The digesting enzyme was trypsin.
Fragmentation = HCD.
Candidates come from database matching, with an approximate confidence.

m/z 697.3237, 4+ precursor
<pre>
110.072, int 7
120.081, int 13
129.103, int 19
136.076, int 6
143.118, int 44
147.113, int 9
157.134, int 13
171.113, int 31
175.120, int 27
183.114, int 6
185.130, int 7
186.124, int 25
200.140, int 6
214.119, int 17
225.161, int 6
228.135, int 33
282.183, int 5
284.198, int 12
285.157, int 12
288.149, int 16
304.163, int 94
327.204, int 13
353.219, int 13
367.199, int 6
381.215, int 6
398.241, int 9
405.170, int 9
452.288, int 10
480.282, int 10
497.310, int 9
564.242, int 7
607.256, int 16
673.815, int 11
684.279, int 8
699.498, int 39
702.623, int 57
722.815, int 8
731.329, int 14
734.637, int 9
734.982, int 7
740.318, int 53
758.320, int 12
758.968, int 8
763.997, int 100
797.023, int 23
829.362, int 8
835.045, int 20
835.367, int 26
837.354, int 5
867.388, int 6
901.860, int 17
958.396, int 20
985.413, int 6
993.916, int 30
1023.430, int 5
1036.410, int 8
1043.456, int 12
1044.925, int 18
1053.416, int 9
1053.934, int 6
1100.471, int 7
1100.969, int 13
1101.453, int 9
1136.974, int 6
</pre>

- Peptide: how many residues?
  25 residues.

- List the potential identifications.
  GLLNVALGNDENDDRNNQSGDRDER (secure, 99%)

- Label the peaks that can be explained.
  143.118: a2; 157.134: internal-AL-CO; 171.113: b2; 175.120: y1; 185.130: internal-AL; 186.124: internal-NV-CO; 200.140: internal-LN-CO; 214.119: internal-NV; 228.135: internal-LN; 284.198: b3; 285.157: internal-NVA; 288.149: y4 2+; 304.163: y2; 327.204: internal-LNV; 381.215: b4-NH3; 398.241: b4; 480.282: b5-NH3; 497.310: b5; 564.242: y14 3+; 607.256: y15 3+; 673.815: y11 2+; 702.623: y18 3+; 722.815: y12-NH3 2+; 731.329: y12 2+; 740.318: y19 3+; 763.997: y20 3+; 797.023: y21 3+; 837.354: y14-NH3 2+; 1044.925: y18-NH3 2+; 1100.969: y19-H2O 2+; 1101.453: y19-NH3 2+; 1136.974: y20-NH3 2+

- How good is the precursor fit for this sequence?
  The computed m/z is 697.3226; the error is therefore +1.6 ppm.

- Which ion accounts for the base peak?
  The ion at m/z 763.997 is y20 3+, corresponding to the last 20 residues (ALGNDENDDRNNQSGDRDER), charge 3+.